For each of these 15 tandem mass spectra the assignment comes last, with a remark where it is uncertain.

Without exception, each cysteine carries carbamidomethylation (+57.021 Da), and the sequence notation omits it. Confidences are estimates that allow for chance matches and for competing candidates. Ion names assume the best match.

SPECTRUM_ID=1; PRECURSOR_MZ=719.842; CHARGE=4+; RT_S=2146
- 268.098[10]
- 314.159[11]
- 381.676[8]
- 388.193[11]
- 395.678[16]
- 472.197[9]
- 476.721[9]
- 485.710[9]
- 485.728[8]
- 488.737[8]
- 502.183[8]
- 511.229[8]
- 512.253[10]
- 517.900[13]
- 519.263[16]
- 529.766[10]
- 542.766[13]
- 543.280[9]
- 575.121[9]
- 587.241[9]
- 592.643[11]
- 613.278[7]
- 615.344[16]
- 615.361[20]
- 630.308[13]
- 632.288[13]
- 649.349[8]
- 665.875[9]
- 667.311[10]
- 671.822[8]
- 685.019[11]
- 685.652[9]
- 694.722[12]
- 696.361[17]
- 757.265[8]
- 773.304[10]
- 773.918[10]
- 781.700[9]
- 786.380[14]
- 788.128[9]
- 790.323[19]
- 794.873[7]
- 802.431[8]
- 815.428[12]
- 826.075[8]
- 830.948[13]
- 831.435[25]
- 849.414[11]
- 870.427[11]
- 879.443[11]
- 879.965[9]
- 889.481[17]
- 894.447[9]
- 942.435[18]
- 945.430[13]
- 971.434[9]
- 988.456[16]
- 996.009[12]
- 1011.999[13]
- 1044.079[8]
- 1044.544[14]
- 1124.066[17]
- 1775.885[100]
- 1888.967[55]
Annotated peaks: 615.344: y11++, 665.875: y12++, 696.361: y20+++, 773.304: b8-NH3, 790.323: b8, 879.443: y17-H2O++, 1775.885: y17, 1888.967: y18
Sequences that fit:
  GTGTANQCPTIDGGSETFSFKPGKYAGK (prob. 0.60)

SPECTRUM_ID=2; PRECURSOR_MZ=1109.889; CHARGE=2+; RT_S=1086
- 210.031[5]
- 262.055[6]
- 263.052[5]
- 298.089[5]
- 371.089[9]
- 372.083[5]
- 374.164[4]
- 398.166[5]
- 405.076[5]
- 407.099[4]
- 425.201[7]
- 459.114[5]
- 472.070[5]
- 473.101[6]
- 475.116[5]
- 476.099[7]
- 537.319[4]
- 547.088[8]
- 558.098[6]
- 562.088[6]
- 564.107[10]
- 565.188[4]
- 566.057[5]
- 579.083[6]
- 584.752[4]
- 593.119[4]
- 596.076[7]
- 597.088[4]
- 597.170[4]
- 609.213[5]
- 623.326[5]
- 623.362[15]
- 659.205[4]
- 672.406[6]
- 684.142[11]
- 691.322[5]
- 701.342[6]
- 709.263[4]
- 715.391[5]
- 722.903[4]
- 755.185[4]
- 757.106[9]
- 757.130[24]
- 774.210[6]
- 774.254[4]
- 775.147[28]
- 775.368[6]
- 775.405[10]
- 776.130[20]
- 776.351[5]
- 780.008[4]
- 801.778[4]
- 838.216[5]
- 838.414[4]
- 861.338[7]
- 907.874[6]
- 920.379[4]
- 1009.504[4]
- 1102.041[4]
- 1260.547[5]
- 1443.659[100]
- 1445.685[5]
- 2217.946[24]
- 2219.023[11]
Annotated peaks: no ion series assigned
Sequences that fit: not identified

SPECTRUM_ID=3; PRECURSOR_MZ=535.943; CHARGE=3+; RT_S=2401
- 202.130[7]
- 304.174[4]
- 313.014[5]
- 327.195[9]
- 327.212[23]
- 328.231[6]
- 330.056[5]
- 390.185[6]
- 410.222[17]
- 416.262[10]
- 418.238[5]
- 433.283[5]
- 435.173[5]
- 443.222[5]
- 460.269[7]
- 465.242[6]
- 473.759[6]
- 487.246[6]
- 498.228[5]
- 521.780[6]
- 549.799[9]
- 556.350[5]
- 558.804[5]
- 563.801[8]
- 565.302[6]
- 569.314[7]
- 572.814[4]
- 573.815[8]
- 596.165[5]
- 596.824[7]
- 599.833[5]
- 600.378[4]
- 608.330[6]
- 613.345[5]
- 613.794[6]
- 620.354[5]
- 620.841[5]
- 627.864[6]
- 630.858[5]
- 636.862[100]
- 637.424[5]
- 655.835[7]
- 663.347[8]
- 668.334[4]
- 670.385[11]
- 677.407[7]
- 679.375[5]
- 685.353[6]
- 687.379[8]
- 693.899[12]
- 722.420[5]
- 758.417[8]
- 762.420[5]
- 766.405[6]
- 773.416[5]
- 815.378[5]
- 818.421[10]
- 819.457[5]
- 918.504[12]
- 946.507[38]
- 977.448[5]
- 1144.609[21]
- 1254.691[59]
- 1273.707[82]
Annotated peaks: no ion series assigned
Sequences that fit: none found

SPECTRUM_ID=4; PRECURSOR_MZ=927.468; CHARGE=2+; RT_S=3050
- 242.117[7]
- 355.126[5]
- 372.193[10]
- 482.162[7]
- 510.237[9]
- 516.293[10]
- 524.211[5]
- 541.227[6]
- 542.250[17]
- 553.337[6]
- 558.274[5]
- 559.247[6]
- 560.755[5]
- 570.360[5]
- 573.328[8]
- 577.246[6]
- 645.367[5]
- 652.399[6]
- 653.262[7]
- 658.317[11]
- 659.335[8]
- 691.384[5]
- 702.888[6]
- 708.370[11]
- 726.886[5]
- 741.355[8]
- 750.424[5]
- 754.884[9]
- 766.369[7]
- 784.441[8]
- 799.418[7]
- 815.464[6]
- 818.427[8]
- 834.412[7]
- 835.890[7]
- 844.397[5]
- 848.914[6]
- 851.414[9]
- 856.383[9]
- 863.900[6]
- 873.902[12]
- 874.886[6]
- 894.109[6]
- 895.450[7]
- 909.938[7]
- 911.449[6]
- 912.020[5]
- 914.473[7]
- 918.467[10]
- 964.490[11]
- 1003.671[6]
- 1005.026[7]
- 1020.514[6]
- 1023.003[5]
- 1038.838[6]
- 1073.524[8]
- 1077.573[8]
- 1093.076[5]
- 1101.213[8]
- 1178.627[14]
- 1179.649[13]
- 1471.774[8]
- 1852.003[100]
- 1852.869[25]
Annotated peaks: no ion series assigned
Sequences that fit: unassigned

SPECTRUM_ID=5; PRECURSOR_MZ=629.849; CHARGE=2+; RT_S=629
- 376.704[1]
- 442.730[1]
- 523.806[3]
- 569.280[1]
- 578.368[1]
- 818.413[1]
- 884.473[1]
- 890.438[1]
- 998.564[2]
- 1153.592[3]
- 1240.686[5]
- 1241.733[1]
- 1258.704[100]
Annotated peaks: 442.730: b8++, 884.473: b8, 890.438: y8
Sequences that fit:
  VIREQNSGISR (prob. 0.60)

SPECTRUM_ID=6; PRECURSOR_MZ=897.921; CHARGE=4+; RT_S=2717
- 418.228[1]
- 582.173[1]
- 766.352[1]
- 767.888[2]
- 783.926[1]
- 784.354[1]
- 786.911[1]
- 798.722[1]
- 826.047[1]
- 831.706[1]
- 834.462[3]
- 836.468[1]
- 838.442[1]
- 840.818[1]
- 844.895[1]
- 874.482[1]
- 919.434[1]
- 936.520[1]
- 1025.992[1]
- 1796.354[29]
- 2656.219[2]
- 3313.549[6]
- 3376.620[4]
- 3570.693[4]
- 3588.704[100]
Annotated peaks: no ion series assigned
Sequences that fit: no confident match

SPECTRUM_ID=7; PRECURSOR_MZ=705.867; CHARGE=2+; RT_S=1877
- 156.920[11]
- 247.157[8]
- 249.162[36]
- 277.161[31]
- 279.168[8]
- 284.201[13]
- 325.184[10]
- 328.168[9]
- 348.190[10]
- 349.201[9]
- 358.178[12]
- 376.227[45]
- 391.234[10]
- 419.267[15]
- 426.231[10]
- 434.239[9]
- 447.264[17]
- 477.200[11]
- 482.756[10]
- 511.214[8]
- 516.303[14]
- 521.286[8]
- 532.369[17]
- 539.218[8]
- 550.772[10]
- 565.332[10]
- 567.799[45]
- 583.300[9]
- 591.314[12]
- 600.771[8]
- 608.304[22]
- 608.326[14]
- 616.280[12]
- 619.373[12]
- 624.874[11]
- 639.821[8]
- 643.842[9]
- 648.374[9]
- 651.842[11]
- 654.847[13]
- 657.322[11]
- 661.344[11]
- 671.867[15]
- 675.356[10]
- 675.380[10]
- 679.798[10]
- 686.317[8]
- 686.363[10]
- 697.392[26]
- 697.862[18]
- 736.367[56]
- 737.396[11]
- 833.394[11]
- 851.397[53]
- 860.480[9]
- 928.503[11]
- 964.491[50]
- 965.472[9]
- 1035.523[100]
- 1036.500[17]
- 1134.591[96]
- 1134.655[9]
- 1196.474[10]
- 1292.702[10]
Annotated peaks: no ion series assigned
Sequences that fit: unknown

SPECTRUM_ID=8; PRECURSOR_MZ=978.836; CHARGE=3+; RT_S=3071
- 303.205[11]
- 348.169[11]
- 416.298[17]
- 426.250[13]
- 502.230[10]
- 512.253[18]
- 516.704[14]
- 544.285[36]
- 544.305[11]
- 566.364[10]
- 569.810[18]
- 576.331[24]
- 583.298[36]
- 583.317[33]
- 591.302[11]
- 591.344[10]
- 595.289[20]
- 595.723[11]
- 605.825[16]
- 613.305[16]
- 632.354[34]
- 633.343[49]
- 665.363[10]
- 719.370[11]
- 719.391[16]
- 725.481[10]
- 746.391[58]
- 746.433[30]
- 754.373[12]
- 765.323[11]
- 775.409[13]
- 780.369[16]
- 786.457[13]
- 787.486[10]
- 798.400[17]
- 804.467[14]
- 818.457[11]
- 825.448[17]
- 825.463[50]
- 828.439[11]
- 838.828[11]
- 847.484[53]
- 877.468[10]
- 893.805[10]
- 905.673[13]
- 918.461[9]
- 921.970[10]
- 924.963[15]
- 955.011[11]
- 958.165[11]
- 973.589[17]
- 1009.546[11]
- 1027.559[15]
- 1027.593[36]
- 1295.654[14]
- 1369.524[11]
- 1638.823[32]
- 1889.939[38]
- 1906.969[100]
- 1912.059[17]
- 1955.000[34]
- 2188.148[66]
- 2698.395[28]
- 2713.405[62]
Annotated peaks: no ion series assigned
Sequences that fit: unidentified

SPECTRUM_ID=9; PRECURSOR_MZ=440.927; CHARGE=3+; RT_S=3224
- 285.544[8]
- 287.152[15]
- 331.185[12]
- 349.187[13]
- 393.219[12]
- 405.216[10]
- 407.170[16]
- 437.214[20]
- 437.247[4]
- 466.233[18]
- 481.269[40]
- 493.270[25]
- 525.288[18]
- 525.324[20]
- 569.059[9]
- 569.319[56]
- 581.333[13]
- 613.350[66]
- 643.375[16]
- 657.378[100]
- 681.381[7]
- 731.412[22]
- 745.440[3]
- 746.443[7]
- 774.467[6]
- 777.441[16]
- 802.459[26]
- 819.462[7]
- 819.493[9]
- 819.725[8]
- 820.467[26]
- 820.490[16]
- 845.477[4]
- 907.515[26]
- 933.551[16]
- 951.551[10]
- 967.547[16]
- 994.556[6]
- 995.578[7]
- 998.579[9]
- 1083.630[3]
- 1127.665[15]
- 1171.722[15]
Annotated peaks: no ion series assigned
Sequences that fit: unidentified

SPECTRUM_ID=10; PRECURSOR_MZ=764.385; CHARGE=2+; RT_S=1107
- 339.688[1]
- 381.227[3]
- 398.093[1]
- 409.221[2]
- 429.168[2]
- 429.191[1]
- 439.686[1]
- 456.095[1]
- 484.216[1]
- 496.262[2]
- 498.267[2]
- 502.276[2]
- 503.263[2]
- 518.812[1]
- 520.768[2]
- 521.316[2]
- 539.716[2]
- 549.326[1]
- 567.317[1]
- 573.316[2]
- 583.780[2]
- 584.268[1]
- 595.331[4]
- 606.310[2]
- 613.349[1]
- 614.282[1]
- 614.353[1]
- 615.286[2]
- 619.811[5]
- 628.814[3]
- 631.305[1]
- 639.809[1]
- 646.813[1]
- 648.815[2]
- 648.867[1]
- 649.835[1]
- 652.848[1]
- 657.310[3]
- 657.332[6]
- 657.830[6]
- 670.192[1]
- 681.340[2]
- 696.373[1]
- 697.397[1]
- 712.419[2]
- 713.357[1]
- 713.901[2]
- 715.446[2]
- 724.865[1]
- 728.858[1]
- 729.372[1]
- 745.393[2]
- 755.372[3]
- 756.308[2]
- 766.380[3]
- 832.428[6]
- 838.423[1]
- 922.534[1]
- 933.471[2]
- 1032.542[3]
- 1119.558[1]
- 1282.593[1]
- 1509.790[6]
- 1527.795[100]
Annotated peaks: 339.688: b7-H2O++, 381.227: a4, 409.221: b4, 496.262: b5, 595.331: b6, 619.811: y12-H2O++, 628.814: y12++, 631.305: y6-NH3, 646.813: b13-H2O++, 648.815: y13-NH3++, 657.332: y13++, 657.830: y13++ iso1, 696.373: b7, 933.471: y9, 1119.558: y11
Sequences that fit:
  TIGHSVTSPDDTVAK (prob. 0.80)

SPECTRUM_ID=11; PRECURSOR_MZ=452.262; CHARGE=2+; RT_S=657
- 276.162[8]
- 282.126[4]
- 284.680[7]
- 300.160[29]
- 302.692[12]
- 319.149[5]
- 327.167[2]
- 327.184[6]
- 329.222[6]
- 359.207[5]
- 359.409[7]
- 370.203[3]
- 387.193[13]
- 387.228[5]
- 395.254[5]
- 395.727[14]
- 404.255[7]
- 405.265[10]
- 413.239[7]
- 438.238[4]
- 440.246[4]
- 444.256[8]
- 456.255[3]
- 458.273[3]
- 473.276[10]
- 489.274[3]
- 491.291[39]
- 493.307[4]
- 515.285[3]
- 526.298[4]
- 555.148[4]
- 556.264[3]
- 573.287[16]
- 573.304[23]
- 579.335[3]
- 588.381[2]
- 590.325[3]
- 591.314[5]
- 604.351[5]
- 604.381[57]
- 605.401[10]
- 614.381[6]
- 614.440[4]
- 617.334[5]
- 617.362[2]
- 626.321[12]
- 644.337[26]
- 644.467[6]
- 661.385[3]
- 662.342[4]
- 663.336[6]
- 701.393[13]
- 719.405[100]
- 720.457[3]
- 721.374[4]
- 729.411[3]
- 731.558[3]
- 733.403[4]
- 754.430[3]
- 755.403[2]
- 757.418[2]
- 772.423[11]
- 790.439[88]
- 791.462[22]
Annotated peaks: 276.162: y2, 300.160: b3, 302.692: y5++, 329.222: internal LSK, 370.203: b7-H2O++, 387.193: internal ADLS, 387.228: y3-NH3, 395.727: y7++, 404.255: y3, 413.239: b4, 473.276: y4-H2O, 491.291: y4, 604.381: y5, 701.393: y6-H2O, 719.405: y6, 757.418: b7, 772.423: y7-H2O, 790.439: y7
Sequences that fit:
  LADLSKEK (prob. 0.95)

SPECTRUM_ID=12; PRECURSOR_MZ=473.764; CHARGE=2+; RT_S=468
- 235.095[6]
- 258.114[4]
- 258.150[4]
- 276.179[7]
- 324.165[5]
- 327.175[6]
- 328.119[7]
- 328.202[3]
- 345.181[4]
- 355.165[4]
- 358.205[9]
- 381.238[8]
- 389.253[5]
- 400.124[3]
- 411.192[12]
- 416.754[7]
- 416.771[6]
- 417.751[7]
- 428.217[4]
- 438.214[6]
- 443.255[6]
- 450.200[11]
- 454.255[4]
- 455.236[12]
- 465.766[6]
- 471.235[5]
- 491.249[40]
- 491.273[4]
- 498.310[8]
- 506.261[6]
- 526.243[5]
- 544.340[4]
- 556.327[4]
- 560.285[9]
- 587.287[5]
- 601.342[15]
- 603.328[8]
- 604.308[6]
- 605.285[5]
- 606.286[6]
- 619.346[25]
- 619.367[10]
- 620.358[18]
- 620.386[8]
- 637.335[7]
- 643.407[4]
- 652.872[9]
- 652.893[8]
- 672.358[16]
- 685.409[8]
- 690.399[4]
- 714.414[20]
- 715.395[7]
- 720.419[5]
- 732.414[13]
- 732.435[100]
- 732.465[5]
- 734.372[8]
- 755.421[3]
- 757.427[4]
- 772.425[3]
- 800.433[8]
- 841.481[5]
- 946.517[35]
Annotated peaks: 358.205: y6-NH3++, 491.249: y4, 601.342: y5-H2O, 619.346: y5, 672.358: b6, 714.414: y6-H2O, 715.395: y6-NH3, 732.435: y6, 946.517: precursor
Sequences that fit:
  DVLKSEQK (prob. 0.70)

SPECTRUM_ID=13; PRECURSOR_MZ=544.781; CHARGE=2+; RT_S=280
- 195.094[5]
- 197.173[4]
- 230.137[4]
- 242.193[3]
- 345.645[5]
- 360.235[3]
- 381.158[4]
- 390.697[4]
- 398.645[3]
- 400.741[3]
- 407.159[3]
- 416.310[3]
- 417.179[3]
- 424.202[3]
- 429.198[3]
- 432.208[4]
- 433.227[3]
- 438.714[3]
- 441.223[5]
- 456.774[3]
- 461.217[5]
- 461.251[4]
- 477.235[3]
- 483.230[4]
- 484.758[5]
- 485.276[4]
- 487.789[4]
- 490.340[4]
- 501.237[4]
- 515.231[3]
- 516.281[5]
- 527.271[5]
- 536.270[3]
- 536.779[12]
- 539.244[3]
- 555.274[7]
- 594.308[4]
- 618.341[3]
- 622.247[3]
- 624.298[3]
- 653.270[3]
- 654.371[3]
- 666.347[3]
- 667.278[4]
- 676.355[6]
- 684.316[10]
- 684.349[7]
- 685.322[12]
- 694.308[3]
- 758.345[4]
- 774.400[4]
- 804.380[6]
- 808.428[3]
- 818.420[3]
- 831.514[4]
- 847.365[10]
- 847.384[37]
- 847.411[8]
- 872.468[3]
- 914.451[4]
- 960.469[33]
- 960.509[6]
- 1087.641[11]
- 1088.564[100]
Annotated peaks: 242.193: b2, 424.202: y6++, 441.223: y3, 516.281: b4-H2O, 536.270: precursor-NH3++, 555.274: y4, 667.278: y5-NH3, 684.316: y5, 847.384: y6, 914.451: b7, 960.469: y7, 1088.564: precursor
Sequences that fit:
  KLYENHER (prob. 0.95)

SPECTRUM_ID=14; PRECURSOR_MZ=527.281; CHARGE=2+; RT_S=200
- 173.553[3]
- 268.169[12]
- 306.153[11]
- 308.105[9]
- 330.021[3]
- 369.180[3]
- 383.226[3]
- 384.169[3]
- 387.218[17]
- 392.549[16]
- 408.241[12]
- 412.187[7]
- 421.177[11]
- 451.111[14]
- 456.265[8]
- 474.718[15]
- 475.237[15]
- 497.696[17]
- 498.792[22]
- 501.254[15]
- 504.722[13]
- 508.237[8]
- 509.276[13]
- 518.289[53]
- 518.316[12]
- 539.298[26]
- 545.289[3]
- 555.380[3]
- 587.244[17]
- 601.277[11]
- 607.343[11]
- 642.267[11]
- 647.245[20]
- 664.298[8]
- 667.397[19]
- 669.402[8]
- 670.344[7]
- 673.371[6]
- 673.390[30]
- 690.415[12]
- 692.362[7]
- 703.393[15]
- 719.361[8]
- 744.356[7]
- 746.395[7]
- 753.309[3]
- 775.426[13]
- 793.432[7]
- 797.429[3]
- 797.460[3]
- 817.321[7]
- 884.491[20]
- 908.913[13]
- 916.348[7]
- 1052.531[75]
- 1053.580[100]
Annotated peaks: 509.276: y4, 545.289: b4, 673.390: b5, 775.426: y6-H2O, 793.432: y6
Sequences that fit:
  M(ox)LQRKSM(ox)K (prob. 0.30)

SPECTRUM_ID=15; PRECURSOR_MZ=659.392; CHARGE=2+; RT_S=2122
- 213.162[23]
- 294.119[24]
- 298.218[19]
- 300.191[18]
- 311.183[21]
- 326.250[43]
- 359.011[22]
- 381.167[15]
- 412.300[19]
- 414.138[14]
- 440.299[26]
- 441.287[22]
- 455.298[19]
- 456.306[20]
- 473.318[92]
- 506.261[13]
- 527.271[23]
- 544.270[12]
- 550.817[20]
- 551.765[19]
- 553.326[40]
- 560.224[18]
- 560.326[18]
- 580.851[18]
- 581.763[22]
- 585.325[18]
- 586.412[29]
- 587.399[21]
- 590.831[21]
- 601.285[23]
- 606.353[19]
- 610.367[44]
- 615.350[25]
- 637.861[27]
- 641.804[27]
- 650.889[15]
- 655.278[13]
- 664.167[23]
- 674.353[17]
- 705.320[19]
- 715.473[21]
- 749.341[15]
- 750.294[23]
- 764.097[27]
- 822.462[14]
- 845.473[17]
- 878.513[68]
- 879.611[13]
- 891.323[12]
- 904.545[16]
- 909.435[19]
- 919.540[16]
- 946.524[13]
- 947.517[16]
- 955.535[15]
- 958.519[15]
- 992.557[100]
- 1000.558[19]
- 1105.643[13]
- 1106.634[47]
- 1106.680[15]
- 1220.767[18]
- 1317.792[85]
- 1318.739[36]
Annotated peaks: 213.162: b2, 326.250: b3, 412.300: a4, 440.299: b4, 455.298: y4-H2O, 473.318: y4, 553.326: y9++, 650.889: precursor-NH3++, 878.513: y7, 992.557: y8, 1105.643: y9, 1317.792: precursor
Sequences that fit:
  VLINYELPTKK (prob. 0.85)

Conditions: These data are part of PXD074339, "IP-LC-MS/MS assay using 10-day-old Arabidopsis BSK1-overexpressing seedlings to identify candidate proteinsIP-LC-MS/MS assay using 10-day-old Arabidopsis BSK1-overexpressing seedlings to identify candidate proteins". The sample analysed here came from Arabidopsis thaliana. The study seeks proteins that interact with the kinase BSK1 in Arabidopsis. Seedling proteins extracted in sucrose/Tris buffer, anti-GFP magnetic bead immunoprecipitation, DTT reduction, iodoacetamide alkylation, trypsin digestion; Easy-nLC 1200 coupled to timsTOF Pro LC-MS/MS. Sample conditions: material: seedlings; time: 10 days; extract: anti-GFP immunoprecipitation. The proteins underwent trypsin digestion. The fragmentation method was CID, and the measurements were made on timsTOF Pro.